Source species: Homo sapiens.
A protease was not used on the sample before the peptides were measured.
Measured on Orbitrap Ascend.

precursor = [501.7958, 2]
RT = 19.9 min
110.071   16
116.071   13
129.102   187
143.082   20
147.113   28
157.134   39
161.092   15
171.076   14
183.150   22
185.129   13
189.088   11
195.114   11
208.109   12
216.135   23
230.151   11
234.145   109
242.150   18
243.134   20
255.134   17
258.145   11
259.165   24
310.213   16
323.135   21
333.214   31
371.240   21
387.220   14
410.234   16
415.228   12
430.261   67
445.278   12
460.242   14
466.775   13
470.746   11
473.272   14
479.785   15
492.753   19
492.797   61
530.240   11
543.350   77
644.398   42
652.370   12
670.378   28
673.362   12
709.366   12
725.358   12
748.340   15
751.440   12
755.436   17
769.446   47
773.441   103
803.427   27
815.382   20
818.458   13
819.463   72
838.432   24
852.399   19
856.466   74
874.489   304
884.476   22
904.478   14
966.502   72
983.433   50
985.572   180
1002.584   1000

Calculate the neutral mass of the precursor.
Computed: 1001.577 Da. Method: (m/z − 1.00728) × 2.

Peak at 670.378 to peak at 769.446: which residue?
That is a gap of 99.068, so it matches valine (V) (residue mass 99.068).

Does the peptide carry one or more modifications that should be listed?
The answer is no.

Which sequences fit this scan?
KTETPIVSK
Certainty: very strong, 99%

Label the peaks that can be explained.
129.102 = y1-H2O, 147.113 = y1, 216.135 = y2-H2O, 230.151 = b2, 234.145 = y2, 310.213 = PIV internal, 333.214 = y3, 387.220 = y7++, 460.242 = b4, 543.350 = y5, 644.398 = y6, 652.370 = b6-H2O, 670.378 = b6, 751.440 = b7-H2O, 755.436 = y7-H2O, 769.446 = b7, 773.441 = y7, 874.489 = y8, 1002.584 = prec